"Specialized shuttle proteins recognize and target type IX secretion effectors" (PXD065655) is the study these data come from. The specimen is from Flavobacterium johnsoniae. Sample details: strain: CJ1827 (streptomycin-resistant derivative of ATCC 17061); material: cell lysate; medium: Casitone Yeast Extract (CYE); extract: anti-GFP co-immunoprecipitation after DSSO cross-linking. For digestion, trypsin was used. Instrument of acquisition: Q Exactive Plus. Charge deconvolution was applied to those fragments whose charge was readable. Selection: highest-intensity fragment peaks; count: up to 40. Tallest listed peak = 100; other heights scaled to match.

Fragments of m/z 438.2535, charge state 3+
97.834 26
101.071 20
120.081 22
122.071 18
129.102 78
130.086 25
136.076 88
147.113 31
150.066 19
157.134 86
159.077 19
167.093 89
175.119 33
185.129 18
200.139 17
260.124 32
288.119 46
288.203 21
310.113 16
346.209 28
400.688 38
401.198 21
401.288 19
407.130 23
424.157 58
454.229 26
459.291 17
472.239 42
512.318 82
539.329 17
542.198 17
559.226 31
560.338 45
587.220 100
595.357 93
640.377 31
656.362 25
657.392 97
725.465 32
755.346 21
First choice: AITE(cam)IAPTIAQK
Confidence: 0.55
Other possibilities: (cam)-AITEIAPTIAQK (0.20)
The fragments leave the site open.
Measured neutral mass: 1311.739 Da
Annotated peaks, taking the likeliest candidate:
101.071 Imm-Q
129.102 y1-H2O
130.086 y1-NH3
147.113 y1
157.134 a2
185.129 b2
346.209 y3
454.229 b4-H2O
459.291 y4
472.239 b4
560.338 y5
656.362 b6
657.392 y6